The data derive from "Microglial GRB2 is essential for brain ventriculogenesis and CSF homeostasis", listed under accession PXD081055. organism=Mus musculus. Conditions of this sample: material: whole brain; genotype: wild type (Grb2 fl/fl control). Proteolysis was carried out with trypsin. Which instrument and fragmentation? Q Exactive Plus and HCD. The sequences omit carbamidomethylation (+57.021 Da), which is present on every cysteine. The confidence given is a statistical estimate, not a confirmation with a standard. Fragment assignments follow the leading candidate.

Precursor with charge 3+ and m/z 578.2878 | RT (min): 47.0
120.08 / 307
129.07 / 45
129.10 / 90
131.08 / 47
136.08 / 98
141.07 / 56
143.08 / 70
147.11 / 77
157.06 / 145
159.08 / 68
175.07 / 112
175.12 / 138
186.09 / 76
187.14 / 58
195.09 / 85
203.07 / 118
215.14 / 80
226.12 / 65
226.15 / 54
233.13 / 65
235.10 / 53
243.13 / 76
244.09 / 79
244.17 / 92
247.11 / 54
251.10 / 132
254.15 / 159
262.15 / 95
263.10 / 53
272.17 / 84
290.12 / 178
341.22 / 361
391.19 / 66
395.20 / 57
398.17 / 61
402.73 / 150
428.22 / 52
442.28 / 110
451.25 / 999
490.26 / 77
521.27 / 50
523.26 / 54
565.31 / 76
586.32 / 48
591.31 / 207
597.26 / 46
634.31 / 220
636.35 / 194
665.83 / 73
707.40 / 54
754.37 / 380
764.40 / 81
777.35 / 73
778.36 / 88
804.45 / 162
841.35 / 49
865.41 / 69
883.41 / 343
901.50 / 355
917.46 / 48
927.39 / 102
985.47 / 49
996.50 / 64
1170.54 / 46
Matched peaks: [(175.12, "y(1)"), (272.17, "y(2)"), (442.28, "y(4)"), (804.45, "y(7)"), (402.73, "y(7)^2"), (901.50, "y(8)"), (451.25, "y(8)^2"), (665.83, "y(12)^2"), (143.08, "b(2)"), (290.12, "b(3)"), (226.12, "b(3)-CH4SO"), (865.41, "b(9)-CH4SO")]
Best candidate: AAM(+15.99)LGQEDPPQHGLPR
Confidence in the match: 0.99
Calculated monoisotopic mass: 1731.8363 Da
Precursor error: +3.1 ppm
Share of listed intensity explained: 32%
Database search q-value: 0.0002
Source protein: Fatty acid synthase (Fasn, P19096)
Residues: 1160-1175
Protein's organism: Mus musculus
Stretches of unproven order: G5-D8, P10-H12, G13-L14